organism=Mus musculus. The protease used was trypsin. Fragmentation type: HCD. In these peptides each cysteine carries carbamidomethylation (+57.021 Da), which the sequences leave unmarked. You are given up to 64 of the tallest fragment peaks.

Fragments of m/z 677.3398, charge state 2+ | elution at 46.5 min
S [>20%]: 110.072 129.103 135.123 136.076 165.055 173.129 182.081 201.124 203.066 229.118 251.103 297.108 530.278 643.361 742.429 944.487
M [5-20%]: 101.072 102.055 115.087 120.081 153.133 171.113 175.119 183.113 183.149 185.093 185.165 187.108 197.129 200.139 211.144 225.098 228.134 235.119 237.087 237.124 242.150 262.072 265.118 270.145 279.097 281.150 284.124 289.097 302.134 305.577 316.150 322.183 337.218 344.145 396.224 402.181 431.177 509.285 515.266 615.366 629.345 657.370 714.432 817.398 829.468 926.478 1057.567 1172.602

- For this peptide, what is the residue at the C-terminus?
  Y = tyrosine.

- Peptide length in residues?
  Length: 11 residues.

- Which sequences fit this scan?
  1. KCQILVSDIDY: firm

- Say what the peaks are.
  y1 (182.081) | y2 (297.108) | b4 (530.278) | b5 (643.361) | b5(2+) (322.183) | b6 (742.429) | b7 (829.468) | b8 (944.487) | b9 (1057.567) | b10 (1172.602) | y2-H2O (279.097) | b8-H2O (926.478) | a5 (615.366) | a6 (714.432) | internal-VSD-H2O (284.124) | internal-VSD (302.134) | internal-SDI (316.150) | internal-DID (344.145) | internal-CQI (402.181) | internal-SDID (431.177) | internal-CQIL (515.266) | imm. Q (101.072) | imm. Y (136.076)

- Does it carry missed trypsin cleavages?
  1 missed: after K1.

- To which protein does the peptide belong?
  Nebulin (Neb, A0A571BF58), residues 3095 to 3105.

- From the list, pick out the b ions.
  b4, b5, b6, b7, b8, b9 and b10.